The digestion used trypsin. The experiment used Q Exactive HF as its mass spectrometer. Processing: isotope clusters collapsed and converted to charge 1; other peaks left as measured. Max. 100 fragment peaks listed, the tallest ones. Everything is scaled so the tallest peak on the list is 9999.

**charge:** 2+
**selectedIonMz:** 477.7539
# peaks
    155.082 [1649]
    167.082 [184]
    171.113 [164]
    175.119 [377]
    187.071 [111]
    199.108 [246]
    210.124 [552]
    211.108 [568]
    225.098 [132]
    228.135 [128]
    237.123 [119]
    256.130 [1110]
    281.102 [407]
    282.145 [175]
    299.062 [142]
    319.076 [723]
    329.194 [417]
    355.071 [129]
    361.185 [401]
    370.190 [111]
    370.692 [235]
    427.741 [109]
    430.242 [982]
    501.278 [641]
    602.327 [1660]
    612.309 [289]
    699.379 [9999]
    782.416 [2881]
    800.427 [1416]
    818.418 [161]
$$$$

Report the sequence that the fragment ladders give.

Precursor m/z = 477.7539, charge = 2+, neutral mass = 953.493 Da.

Series: y; read from: C-terminus; start: water plus a proton (19.018):
y1 175.119: +156.101 = R
y3 329.194: +154.075 = possibly G + P (order not shown)
y4 430.242: +101.048 = T
y5 501.278: +71.036 = A
y6 602.327: +101.049 = T
y7 699.379: +97.052 = P
y8 800.427: +101.048 = T
Beyond the last y ion, up to the whole peptide (MH+): 154.07 = possibly G + P (order not shown)

Take a proton (1.007) as the start and read the b series from the N-terminus:
b2 155.082: +154.075 = possibly G + P (order not shown)
b3 256.130: +101.048 = T

Reading, N- to C-terminus: [gap 154.075]TPTAT[gap 154.075]R (unresolved stretches are given as masses).

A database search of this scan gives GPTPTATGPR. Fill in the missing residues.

154.075 Da is GP, whose residues add up to 154.074.
154.075 Da is GP, whose residues add up to 154.074.
Total: 953.493 Da calculated, 953.493 Da from the precursor.

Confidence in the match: firm
Interpreted peaks: 155.08 b(2) | 171.11 internal-PT-CO | 175.12 y(1) | 199.11 internal-PT | 228.14 a(3) | 256.13 b(3) | 329.19 y(3) | 430.24 y(4) | 501.28 y(5) | 602.33 y(6) | 699.38 y(7) | 782.42 y(8)-H2O | 800.43 y(8)